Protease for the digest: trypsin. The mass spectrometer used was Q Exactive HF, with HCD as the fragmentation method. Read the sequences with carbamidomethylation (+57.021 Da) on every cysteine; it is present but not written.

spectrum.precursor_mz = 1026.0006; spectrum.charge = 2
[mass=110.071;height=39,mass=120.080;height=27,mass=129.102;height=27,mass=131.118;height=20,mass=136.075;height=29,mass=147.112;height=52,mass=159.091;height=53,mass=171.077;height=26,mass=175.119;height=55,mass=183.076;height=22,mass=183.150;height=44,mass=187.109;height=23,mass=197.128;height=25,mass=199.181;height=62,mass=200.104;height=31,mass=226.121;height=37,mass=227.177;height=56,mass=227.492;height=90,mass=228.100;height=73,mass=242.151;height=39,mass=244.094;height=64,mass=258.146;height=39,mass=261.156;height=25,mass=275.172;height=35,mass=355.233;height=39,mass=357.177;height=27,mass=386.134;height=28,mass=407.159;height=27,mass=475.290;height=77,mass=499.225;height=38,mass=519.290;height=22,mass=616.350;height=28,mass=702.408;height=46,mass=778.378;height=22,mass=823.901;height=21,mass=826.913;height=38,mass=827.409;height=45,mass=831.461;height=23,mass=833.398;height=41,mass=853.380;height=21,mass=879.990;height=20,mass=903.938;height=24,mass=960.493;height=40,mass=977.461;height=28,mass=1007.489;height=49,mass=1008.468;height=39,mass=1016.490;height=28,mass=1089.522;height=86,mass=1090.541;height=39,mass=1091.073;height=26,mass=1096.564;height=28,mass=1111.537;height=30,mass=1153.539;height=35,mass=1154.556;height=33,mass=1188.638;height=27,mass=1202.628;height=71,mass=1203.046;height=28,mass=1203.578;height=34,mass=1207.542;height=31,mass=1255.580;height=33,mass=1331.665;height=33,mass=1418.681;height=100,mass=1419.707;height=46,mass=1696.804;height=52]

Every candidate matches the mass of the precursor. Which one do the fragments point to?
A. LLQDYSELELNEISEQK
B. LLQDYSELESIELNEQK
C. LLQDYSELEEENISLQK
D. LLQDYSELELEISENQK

Selected: C, LLQDYSELEEENISLQK. Matched b and y ions stand at 10 for A, 10 for B, 13 for C and 10 for D.

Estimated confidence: strong
Peaks accounted for:
- 147.112: y1 +K
- 275.172: y2 +Q
- 475.290: y4 +SL
- 702.408: y6 +NI
- 831.461: y7 +E
- 960.493: y8 +E
- 1089.522: y9 +E
- 1202.628: y10 +L
- 1331.665: y11 +E
- 1418.681: y12 +S
- 1696.804: y14 +DY
- 227.177: b2 +LL
- 355.233: b3 +Q
- 129.102: y1-H2O
- 258.146: y2-NH3
- 903.938: y15-H2O++
- 199.181: a2
- 357.177: LQD internal
- 136.075: immonium Y